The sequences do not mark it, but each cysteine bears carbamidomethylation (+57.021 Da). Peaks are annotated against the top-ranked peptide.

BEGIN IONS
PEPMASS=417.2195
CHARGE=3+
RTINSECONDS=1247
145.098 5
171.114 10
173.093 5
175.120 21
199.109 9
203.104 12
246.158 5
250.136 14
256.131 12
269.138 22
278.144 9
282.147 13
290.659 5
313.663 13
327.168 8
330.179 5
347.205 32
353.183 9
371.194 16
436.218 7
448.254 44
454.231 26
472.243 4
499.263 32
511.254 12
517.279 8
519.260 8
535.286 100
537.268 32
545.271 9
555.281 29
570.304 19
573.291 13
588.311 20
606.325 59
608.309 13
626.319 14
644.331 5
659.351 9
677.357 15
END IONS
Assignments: 175.12 [y(1)], 246.16 [y(2)], 347.21 [y(3)], 448.25 [y(4)], 535.29 [y(5)], 606.33 [y(6)], 677.36 [y(7)], 199.11 [b(2)], 371.19 [b(4)], 472.24 [b(5)], 573.29 [b(6)], 644.33 [b(7)], 330.18 [y(3)-NH3], 517.28 [y(5)-H2O], 588.31 [y(6)-H2O], 659.35 [y(7)-H2O], 282.15 [b(3)-H2O], 353.18 [b(4)-H2O], 454.23 [b(5)-H2O], 555.28 [b(6)-H2O], 626.32 [b(7)-H2O], 171.11 [a(2)], 145.10 [int. TA-CO], 173.09 [int. TA], 203.10 [int. TT]
Best match: PTTATTAASTTAR, 0.99
Error: +4.5 ppm | Backbone bonds with an ion: 10 of 12 | From protein: Mucin-like protein 1 (MUCL1, Q96DR8)

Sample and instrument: Species: Homo sapiens. Fragmentation technique: HCD.